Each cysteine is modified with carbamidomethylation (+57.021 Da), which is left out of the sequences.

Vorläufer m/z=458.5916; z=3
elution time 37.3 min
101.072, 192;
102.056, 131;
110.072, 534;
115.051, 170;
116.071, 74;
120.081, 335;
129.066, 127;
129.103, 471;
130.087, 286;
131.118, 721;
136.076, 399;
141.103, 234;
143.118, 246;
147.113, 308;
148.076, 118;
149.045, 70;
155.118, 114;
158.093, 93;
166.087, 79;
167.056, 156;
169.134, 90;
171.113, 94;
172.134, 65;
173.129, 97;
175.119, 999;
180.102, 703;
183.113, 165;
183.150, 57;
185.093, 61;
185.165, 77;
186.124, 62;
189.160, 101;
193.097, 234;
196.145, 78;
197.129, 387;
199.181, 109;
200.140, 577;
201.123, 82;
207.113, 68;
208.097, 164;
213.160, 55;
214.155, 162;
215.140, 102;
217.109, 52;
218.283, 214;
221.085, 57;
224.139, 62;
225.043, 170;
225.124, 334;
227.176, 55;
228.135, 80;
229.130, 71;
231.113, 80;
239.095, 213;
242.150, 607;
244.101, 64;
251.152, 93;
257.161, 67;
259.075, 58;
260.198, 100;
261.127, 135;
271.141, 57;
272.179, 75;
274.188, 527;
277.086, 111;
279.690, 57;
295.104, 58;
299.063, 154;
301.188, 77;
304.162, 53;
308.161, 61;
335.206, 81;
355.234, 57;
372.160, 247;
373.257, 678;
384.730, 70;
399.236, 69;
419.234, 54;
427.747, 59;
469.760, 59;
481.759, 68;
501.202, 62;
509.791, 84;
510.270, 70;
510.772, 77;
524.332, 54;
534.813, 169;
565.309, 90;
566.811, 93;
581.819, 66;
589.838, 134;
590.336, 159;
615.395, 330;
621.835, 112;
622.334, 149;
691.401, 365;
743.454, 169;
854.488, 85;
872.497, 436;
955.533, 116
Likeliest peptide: LQLM[+15.9949]EQK[+114.0429]VVR (0.99)
Modifications: oxidation on M4 and a diglycine remnant of ubiquitin on K7 | Chemical formula: C58H104N18O18S | Calculated monoisotopic mass: 1372.7497 Da | Share of listed intensity explained: 33% | Backbone bonds with an ion: 8 of 9 | Protein: Phosphatidylinositol 4-phosphate 3-kinase C2 domain-containing subunit beta (PIK3C2B, O00750) | Organism: Homo sapiens | Precursor neutral mass: 1372.753 Da
Fragment assignments:
175.12: y1
373.26: y3
242.15: b2
274.19: y2
872.50: y6
225.12: b2-NH3
615.40: y4
101.07: imm(Q)
743.45: y5
534.81: y8-CH4SO^2
214.16: a2
622.33: y9-NH3^2
102.06: imm(E)
955.53: y7-CH4SO
621.84: y9-H2O^2
158.09: y1-NH3
566.81: y8^2
854.49: y6-H2O
510.77: y7^2 M+1
510.27: y7^2
257.16: y2-NH3
224.14: b2-H2O
427.75: y6-H2O^2
355.23: b3

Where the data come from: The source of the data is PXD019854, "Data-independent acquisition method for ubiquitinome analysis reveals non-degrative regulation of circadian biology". The sample originates from Homo sapiens. Lysis in SDC buffer, reduction/alkylation, trypsin/LysC digestion; basic reversed-phase fractionation into 96 fractions concatenated into pools; K-ε-GG antibody diGly enrichment; nanoLC (50 cm C18) on Q Exactive HF-X, DDA Top12 HCD for library. Digestion enzyme: trypsin. Fragmentation type: HCD.